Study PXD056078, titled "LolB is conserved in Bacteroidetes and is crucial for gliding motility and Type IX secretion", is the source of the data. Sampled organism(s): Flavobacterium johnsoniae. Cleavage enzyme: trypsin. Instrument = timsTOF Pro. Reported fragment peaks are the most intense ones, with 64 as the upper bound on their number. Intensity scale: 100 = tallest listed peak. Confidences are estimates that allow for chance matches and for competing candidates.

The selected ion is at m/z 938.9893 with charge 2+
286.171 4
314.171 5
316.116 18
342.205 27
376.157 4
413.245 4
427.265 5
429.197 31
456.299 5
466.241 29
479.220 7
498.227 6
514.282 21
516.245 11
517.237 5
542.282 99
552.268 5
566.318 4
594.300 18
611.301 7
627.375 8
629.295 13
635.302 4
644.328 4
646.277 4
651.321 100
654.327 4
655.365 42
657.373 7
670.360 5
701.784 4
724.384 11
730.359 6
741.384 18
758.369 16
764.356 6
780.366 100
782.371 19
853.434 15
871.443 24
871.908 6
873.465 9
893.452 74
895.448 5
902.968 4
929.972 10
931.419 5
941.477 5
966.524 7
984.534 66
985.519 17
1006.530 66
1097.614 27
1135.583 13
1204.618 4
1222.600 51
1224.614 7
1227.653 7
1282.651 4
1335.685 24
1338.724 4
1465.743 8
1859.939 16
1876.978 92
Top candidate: IIDAEISELIEGQYQR, probability 0.99
Mods: none; Theoretical neutral mass: 1875.9578 Da; Precursor error: +3.3 ppm; Share of listed intensity explained: 77%; Backbone bonds with an ion: 11 of 15; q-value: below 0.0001; Protein match: ATP-dependent zinc metalloprotease FtsH (ftsH, A5FGN4); Species: Flavobacterium johnsoniae; Measured neutral mass: 1875.964 Da
Explained peaks: 466.24: y3; 594.30: y4; 651.32: y5; 780.37: y6; 893.45: y7; 1006.53: y8; 1135.58: y9; 1222.60: y10; 1335.69: y11; 342.21: b3; 413.25: b4; 542.28: b5; 655.37: b6; 871.44: b8; 984.53: b9; 1097.61: b10; 1204.62: y10-H2O; 724.38: b7-H2O; 853.43: b8-H2O; 966.52: b9-H2O; 627.38: a6; 929.97: prec-H2O 2+; 1876.98: prec; 314.17: internal-AEI; 316.12: internal-DAE; 429.20: internal-IDAE